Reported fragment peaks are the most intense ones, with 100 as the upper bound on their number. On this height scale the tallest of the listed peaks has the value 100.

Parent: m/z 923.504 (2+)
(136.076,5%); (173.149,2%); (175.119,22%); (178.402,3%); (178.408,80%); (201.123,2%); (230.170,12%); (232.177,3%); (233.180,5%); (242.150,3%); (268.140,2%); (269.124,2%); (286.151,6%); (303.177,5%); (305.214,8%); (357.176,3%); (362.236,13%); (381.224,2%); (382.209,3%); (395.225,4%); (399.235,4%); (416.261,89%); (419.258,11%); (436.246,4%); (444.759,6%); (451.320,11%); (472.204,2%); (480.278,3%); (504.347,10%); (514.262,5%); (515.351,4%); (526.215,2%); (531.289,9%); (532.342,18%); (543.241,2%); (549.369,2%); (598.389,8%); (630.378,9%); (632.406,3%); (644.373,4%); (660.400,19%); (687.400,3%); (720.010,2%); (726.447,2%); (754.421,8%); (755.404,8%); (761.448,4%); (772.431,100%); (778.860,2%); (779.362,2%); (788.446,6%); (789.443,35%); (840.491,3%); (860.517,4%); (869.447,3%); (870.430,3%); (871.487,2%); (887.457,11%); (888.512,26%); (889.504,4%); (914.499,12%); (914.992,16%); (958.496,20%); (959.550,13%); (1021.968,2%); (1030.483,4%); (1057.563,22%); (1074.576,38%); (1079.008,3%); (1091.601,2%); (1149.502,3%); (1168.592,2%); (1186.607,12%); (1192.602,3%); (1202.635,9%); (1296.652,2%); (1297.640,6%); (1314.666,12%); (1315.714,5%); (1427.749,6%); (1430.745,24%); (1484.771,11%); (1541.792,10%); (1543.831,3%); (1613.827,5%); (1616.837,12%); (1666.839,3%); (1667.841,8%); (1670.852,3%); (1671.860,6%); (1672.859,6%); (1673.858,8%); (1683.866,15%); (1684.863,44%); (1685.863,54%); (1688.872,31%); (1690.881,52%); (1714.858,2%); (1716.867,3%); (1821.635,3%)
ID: [TMTpro]-GGLQEVADQLDLQR
Match probability: 99%
PTMs: a TMTpro tag on the N-terminus
Calculated mass: 1844.9917 Da
Bonds covered: 13 of 13
Peak assignments: 175.119 [y1], 303.177 [y2], 416.261 [y3], 531.289 [y4], 644.373 [y5], 772.431 [y6], 887.457 [y7], 958.496 [y8], 1057.563 [y9], 1186.607 [y10], 1314.666 [y11], 1427.749 [y12], 1484.771 [y13], 362.236 [b1], 419.258 [b2], 532.342 [b3], 660.400 [b4], 789.443 [b5], 888.512 [b6], 959.550 [b7], 1074.576 [b8], 1202.635 [b9], 1315.714 [b10], 1430.745 [b11], 1543.831 [b12], 286.151 [y2-NH3], 399.235 [y3-NH3], 514.262 [y4-NH3], 754.421 [y6-H2O], 755.404 [y6-NH3], 869.447 [y7-H2O], 870.430 [y7-NH3], 1168.592 [y10-H2O], 1296.652 [y11-H2O], 1297.640 [y11-NH3], 871.487 [b6-NH3], 504.347 [a3], 632.406 [a4], 761.448 [a5], 860.517 [a6], 914.499 [parent-H2O(2+)], 914.992 [parent-NH3(2+)], 242.150 [LQ internal], 357.176 [QEV internal], 472.204 [DQLD internal], 305.214 [cleaved tag]

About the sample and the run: organism=Homo sapiens. Digestion was done with trypsin. The instrument was Orbitrap Fusion Lumos, and the fragmentation method was HCD.